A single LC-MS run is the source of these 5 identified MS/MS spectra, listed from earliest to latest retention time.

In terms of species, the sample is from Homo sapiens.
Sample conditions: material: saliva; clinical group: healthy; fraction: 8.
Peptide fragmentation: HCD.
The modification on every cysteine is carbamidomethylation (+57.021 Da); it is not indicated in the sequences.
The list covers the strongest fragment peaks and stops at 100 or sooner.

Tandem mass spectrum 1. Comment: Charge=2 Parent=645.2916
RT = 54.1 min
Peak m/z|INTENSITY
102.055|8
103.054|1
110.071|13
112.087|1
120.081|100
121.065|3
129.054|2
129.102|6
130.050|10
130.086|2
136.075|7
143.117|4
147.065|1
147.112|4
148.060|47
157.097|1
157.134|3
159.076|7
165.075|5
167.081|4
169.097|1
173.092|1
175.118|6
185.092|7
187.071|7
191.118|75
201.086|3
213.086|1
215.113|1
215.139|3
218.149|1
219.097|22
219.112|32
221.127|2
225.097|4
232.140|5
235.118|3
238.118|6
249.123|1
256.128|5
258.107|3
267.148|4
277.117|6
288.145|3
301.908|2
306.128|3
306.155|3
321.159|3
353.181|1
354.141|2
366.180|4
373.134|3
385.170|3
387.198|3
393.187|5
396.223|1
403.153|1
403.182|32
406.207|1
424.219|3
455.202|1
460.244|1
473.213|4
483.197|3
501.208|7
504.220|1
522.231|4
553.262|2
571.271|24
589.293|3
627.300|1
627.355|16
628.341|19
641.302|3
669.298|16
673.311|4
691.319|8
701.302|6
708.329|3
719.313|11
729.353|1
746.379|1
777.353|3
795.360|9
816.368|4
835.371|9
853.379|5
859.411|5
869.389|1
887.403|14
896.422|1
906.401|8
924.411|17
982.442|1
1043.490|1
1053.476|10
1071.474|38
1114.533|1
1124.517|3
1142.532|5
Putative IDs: {"AFFESHPAPSAE": "almost certain, 99%"}
Measured neutral mass: 1288.569 Da
Annotation:
| m/z | ion |
|---|---|
| 148.060 | y1 +E |
| 219.097 | y2 +A |
| 306.128 | y3 +S |
| 403.182 | y4 +P |
| 571.271 | y6 +PA |
| 708.329 | y7 +H |
| 795.360 | y8 +S |
| 924.411 | y9 +E |
| 219.112 | b2 +AF |
| 366.180 | b3 +F |
| 719.313 | b6 +ESH |
| 816.368 | b7 +P |
| 887.403 | b8 +A |
| 1142.532 | b11 +PSA |
| 130.050 | y1-H2O |
| 201.086 | y2-H2O |
| 385.170 | y4-H2O |
| 553.262 | y6-H2O |
| 777.353 | y8-H2O |
| 906.401 | y9-H2O |
| 701.302 | b6-H2O |
| 869.389 | b8-H2O |
| 1053.476 | b10-H2O |
| 1124.517 | b11-H2O |
| 191.118 | a2 |
| 691.319 | a6 |
| 859.411 | a8 |
| 1114.533 | a11 |
| 157.097 | internal PS-CO |
| 159.076 | internal SA |
| 167.081 | internal PS-H2O |
| 169.097 | internal PA |
| 185.092 | internal PS |
| 225.097 | internal SH |
| 235.118 | internal HP |
| 238.118 | internal APS-H2O |
| 249.123 | internal FE-CO |
| 256.128 | internal APS |
| 277.117 | internal FE |
| 306.155 | internal HPA |
| 353.181 | internal PAPS |
| 354.141 | internal ESH |
| 393.187 | internal SHPA |
| 424.219 | internal PAPSA |
| 501.208 | internal FESH |
| 102.055 | imm(E) |
| 110.071 | imm(H) |
| 120.081 | imm(F) |

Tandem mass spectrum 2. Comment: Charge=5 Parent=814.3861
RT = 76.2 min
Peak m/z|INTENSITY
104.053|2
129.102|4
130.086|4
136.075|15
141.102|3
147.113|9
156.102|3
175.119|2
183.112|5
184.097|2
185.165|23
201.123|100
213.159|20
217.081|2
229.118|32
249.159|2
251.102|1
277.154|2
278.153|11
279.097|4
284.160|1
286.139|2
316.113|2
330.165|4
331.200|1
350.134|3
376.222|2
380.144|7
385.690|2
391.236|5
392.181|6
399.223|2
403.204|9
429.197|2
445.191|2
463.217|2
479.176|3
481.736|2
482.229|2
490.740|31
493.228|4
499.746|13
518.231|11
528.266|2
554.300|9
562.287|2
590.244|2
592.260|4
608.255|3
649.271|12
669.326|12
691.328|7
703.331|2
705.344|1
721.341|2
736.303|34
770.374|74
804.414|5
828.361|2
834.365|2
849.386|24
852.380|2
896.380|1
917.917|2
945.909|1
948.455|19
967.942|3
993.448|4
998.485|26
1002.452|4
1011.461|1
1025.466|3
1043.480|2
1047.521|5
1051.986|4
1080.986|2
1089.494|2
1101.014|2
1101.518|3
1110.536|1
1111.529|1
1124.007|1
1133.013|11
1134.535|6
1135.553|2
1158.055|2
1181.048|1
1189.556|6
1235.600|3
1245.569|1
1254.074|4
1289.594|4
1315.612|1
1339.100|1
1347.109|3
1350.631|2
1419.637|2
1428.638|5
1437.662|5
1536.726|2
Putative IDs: {"[Acetyl]-NDEINFLKVLYDAELSQMQTHVSDTSVVLSMDNNR": "highly likely, 90%"}
Measured neutral mass: 4066.894 Da
Annotation:
| m/z | ion |
|---|---|
| 175.119 | y1 +R |
| 403.204 | y3 +NN |
| 518.231 | y4 +D |
| 649.271 | y5 +M |
| 736.303 | y6 +S |
| 849.386 | y7 +L |
| 948.455 | y8 +V |
| 1047.521 | y9 +V |
| 1235.600 | y11 +TS |
| 1350.631 | y12 +D |
| 1437.662 | y13 +S |
| 1536.726 | y14 +V |
| 721.341 | y19^3 |
| 1339.100 | y24^2 |
| 998.485 | b8-H2O |
| 499.746 | b8-H2O^2 |
| 1189.556 | b20-NH3^2 |
| 316.113 | internal DAE |
| 330.165 | internal ELS |
| 350.134 | internal YDA |
| 376.222 | internal VLY |
| 392.181 | internal LYD |
| 429.197 | internal DAEL |
| 463.217 | internal LYDA |
| 479.176 | internal YDAE |
| 104.053 | imm(M) |
| 136.075 | imm(Y) |

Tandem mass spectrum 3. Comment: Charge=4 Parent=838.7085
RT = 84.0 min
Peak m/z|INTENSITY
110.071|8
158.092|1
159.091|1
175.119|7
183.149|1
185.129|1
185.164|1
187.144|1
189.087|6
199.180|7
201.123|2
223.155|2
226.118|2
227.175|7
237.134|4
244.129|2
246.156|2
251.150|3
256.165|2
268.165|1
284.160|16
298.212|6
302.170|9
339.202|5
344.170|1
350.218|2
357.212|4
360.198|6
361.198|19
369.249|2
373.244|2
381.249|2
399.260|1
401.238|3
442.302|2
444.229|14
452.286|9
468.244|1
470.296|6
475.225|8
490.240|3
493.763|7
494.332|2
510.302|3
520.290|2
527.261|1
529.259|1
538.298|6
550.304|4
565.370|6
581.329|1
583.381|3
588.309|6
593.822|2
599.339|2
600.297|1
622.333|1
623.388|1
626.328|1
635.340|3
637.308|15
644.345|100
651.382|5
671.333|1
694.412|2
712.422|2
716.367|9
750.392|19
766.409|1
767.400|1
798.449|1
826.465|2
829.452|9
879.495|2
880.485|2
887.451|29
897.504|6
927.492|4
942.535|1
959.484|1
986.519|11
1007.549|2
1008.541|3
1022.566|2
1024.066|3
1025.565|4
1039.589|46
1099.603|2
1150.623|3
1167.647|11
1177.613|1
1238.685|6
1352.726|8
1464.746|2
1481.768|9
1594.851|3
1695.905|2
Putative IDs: {"[Carbamyl]-FKTIEDLRNKIIAATIENAQPILQIDNAR": "almost certain, 99%"}
Measured neutral mass: 3350.805 Da
Annotation:
| m/z | ion |
|---|---|
| 175.119 | y1 +R |
| 246.156 | y2 +A |
| 360.198 | y3 +N |
| 475.225 | y4 +D |
| 588.309 | y5 +I |
| 716.367 | y6 +Q |
| 829.452 | y7 +L |
| 942.535 | y8 +I |
| 1039.589 | y9 +P |
| 1167.647 | y10 +Q |
| 1238.685 | y11 +A |
| 1352.726 | y12 +N |
| 1481.768 | y13 +E |
| 1594.851 | y14 +I |
| 1695.905 | y15 +T |
| 897.504 | y24^3 |
| 879.495 | b15^2 |
| 158.092 | y1-NH3 |
| 1022.566 | y9-NH3 |
| 1150.623 | y10-NH3 |
| 1464.746 | y13-NH3 |
| 1024.066 | y19-NH3^2 |
| 644.345 | b5-H2O |
| 185.129 | internal IA |
| 199.180 | internal II-CO |
| 226.118 | internal QP |
| 227.175 | internal II |
| 244.129 | internal AAT |
| 256.165 | internal IAA |
| 298.212 | internal IIA |
| 339.202 | internal QPI |
| 357.212 | internal IAAT |
| 369.249 | internal IIAA |
| 452.286 | internal QPIL |
| 565.370 | internal PILQI |

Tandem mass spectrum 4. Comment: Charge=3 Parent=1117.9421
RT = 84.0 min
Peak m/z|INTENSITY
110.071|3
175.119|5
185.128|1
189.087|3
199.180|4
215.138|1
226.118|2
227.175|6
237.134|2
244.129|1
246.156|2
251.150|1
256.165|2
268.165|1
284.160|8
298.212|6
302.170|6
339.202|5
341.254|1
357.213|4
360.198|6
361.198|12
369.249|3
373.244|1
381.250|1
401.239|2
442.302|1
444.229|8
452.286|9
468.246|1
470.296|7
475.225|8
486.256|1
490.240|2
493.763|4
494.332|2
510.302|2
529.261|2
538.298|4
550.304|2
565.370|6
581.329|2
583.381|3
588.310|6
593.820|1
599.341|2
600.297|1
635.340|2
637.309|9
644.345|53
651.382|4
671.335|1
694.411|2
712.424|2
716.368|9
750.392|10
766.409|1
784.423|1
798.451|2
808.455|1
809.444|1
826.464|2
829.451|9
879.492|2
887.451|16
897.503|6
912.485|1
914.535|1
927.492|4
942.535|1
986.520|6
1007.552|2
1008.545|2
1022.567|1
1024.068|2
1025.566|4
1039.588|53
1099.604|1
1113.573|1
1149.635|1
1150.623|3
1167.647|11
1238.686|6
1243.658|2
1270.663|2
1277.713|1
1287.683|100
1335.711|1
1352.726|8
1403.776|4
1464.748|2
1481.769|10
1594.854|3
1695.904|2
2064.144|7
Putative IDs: {"[Carbamyl]-FKTIEDLRNKIIAATIENAQPILQIDNAR": "highly likely, 90%"}
Measured neutral mass: 3350.804 Da
Annotation:
| m/z | ion |
|---|---|
| 175.119 | y1 +R |
| 246.156 | y2 +A |
| 360.198 | y3 +N |
| 475.225 | y4 +D |
| 588.310 | y5 +I |
| 716.368 | y6 +Q |
| 829.451 | y7 +L |
| 942.535 | y8 +I |
| 1039.588 | y9 +P |
| 1167.647 | y10 +Q |
| 1238.686 | y11 +A |
| 1352.726 | y12 +N |
| 1481.769 | y13 +E |
| 1594.854 | y14 +I |
| 1695.904 | y15 +T |
| 2064.144 | y19 |
| 879.492 | b15^2 |
| 1022.567 | y9-NH3 |
| 1149.635 | y10-H2O |
| 1150.623 | y10-NH3 |
| 1335.711 | y12-NH3 |
| 1464.748 | y13-NH3 |
| 1024.068 | y19-NH3^2 |
| 644.345 | b5-H2O |
| 226.118 | internal AAT-H2O |
| 244.129 | internal AAT |
| 256.165 | internal IAA |
| 298.212 | internal IIA |
| 339.202 | internal QPI |
| 357.213 | internal IAAT |
| 369.249 | internal IIAA |
| 452.286 | internal QPIL |
| 565.370 | internal PILQI |

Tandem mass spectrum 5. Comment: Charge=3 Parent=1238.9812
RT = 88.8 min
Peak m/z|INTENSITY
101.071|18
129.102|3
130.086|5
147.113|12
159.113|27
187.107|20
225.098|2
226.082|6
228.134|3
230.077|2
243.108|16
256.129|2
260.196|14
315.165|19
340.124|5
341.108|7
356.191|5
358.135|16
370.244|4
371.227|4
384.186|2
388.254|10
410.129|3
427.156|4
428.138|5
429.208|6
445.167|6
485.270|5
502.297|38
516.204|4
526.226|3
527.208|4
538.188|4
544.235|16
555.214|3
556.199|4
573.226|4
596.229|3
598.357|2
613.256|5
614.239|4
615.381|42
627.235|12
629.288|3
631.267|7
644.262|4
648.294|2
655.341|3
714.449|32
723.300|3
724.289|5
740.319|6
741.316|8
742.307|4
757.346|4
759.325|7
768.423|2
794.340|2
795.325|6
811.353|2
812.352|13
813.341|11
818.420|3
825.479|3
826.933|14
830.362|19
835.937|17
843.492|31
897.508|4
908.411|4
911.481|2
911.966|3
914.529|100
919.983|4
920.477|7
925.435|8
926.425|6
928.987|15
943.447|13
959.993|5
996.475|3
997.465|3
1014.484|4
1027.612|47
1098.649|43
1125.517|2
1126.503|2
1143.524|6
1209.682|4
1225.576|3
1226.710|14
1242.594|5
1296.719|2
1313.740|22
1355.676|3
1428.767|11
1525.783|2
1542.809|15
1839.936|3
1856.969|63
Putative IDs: {"ADQGSSHHITVKINELKSVQNDSQAIAEVLNQLK": "highly likely, 90%"}
Measured neutral mass: 3713.922 Da
Annotation:
| m/z | ion |
|---|---|
| 147.113 | y1 +K |
| 260.196 | y2 +L |
| 388.254 | y3 +Q |
| 502.297 | y4 +N |
| 615.381 | y5 +L |
| 714.449 | y6 +V |
| 843.492 | y7 +E |
| 914.529 | y8 +A |
| 1027.612 | y9 +I |
| 1098.649 | y10 +A |
| 1226.710 | y11 +Q |
| 1313.740 | y12 +S |
| 1428.767 | y13 +D |
| 1542.809 | y14 +N |
| 835.937 | y15^2 +Q |
| 1856.969 | y17 +SV |
| 928.987 | y17^2 |
| 129.102 | y1-H2O |
| 130.086 | y1-NH3 |
| 370.244 | y3-H2O |
| 371.227 | y3-NH3 |
| 485.270 | y4-NH3 |
| 598.357 | y5-NH3 |
| 825.479 | y7-H2O |
| 897.508 | y8-NH3 |
| 1209.682 | y11-NH3 |
| 1296.719 | y12-NH3 |
| 1525.783 | y14-NH3 |
| 826.933 | y15-H2O^2 |
| 1839.936 | y17-NH3 |
| 919.983 | y17-H2O^2 |
| 920.477 | y17-NH3^2 |
| 159.113 | internal SV-CO |
| 187.107 | internal SV |
| 225.098 | internal SH |
| 228.134 | internal IN |
| 230.077 | internal ND |
| 243.108 | internal QN |
| 315.165 | internal SVQ |
| 356.191 | internal LNQ |
| 358.135 | internal QND |
| 429.208 | internal SVQN |
| 445.167 | internal QNDS |
| 101.071 | imm(Q) |